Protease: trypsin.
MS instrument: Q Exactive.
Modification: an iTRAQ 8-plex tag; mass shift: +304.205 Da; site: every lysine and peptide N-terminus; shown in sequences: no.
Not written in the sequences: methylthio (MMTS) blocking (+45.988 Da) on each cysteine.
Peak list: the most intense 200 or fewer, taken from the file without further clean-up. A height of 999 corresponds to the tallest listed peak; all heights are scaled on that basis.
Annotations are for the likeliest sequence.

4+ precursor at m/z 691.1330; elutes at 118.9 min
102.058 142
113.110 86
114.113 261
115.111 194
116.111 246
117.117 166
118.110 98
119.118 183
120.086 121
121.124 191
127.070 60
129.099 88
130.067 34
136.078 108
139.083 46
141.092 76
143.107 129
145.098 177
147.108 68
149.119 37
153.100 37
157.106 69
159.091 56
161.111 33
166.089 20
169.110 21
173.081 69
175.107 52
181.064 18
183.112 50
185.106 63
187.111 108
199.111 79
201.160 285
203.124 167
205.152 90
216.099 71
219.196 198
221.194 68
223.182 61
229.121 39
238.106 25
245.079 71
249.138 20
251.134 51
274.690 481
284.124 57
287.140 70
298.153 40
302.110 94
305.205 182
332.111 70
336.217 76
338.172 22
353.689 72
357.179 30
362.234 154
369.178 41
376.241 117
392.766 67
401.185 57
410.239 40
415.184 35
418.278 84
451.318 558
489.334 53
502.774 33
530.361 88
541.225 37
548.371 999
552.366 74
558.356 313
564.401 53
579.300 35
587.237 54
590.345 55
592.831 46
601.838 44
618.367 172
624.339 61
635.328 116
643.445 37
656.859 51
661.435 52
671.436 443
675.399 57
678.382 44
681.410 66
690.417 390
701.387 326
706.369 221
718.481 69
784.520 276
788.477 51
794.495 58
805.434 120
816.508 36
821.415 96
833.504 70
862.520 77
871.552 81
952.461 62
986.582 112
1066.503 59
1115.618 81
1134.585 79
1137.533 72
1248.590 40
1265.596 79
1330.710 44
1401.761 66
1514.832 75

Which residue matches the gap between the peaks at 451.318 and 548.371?
The match is proline (P): gap 97.053, residue mass 97.053.

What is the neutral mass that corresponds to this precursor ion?
Taking the proton mass 1.00728 off the m/z and then multiplying by 4 gives 2760.503 Da.

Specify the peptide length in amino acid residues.
The peptide has 21 residues.

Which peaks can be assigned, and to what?
451.318 is y1 +K | 548.371 is y2 +P | 274.690 is y2(2+) | 718.481 is y4 +GL | 833.504 is y5 +N[Deamidated] | 1134.585 is y8 +N[Deamidated]GE | 624.339 is y9(2+) +L | 362.234 is b1 +G | 558.356 is b3 +PV | 671.436 is b4 +L | 784.520 is b5 +L | 871.552 is b6 +S | 986.582 is b7 +D | 1115.618 is b8 +E | 1330.710 is b10 +SQ | 1401.761 is b11 +A | 1514.832 is b12 +L | 643.445 is y3-H2O | 530.361 is a3 | 332.111 is int. SDE | 415.184 is int. LN[Deamidated]GE | 113.110 is reporter ion | 114.113 is reporter ion | 115.111 is reporter ion | 116.111 is reporter ion | 117.117 is reporter ion | 118.110 is reporter ion | 119.118 is reporter ion

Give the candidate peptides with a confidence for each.
GPVLLSDESQALLN[Deamidated]GEN[Deamidated]GLPK
ID confidence: 95%
Alternatives: none

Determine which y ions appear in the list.
y1, y2, y4, y5, y8 and y9.

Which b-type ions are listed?
b1, b3, b4, b5, b6, b7, b8, b10, b11 and b12.